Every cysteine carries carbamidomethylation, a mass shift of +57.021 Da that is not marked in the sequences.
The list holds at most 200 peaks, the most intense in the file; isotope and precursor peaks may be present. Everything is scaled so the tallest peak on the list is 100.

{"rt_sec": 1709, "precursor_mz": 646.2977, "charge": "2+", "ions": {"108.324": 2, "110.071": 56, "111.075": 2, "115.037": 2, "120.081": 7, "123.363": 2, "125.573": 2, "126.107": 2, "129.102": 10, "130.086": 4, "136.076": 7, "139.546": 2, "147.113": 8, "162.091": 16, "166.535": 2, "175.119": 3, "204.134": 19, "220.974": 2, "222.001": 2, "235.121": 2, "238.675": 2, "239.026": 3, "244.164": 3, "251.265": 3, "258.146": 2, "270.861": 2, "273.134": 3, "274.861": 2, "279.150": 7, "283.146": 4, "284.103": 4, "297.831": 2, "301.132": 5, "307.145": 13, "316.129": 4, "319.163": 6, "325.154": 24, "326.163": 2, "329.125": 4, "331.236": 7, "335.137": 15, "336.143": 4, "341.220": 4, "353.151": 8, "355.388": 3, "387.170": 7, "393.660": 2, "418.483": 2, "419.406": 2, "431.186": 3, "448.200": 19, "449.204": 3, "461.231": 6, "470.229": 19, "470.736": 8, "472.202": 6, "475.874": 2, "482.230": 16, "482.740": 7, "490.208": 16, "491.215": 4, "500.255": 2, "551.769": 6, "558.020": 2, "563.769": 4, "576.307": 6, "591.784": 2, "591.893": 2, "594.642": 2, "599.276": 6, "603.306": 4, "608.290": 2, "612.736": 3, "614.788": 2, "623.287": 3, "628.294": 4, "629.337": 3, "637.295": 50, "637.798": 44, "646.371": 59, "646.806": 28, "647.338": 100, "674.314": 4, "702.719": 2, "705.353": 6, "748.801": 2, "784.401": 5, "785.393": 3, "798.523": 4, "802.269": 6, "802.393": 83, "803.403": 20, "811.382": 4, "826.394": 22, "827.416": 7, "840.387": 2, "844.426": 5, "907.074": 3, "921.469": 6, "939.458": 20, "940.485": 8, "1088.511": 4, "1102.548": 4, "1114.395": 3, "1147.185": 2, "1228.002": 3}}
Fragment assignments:
- 147.113: y1+
- 204.134: y2+
- 319.163: y3+
- 448.200: y4+
- 576.307: y5+
- 705.353: y6+
- 802.393: y7+
- 939.458: y8+
- 470.229: y8++
- 551.769: y9++
- 353.151: b2+
- 490.208: b3+
- 129.102: y1-H2O+
- 130.086: y1-NH3+
- 431.186: y4-NH3+
- 461.231: y8-H2O++
- 335.137: b2-H2O+
- 472.202: b3-H2O+
- 826.394: b6-H2O+
- 162.091: a1+
- 325.154: a2+
- 637.295: prec-H2O++
- 235.121: int. HP
- 258.146: int. EK
- 273.134: int. YH-CO
- 301.132: int. YH
- 110.071: immonium H
- 120.081: immonium F
- 136.076: immonium Y
- 111.075: immonium H M+1
- 336.143: b2-H2O+ M+1
- 449.204: y4+ M+1
- 491.215: b3+ M+1
- 637.798: prec-H2O++ M+1
- 803.403: y7+ M+1
Best match: (+42.01)-FYHPEKEDGK (very high, 99%)
Modifications: acetylation on the N-terminus
Formula: C59H82N14O19
Precursor mass error: -5.6 ppm
Share of listed intensity explained: 55%
Bond coverage: 9 of 9
Protein: Complement C3 (C3, P01024)
Protein positions: 1492-1501
Organism: Homo sapiens
Precursor neutral mass: 1290.581 Da

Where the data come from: Sample from Homo sapiens. Enzymatic digestion was performed using trypsin. MS2 fragmentation method: HCD.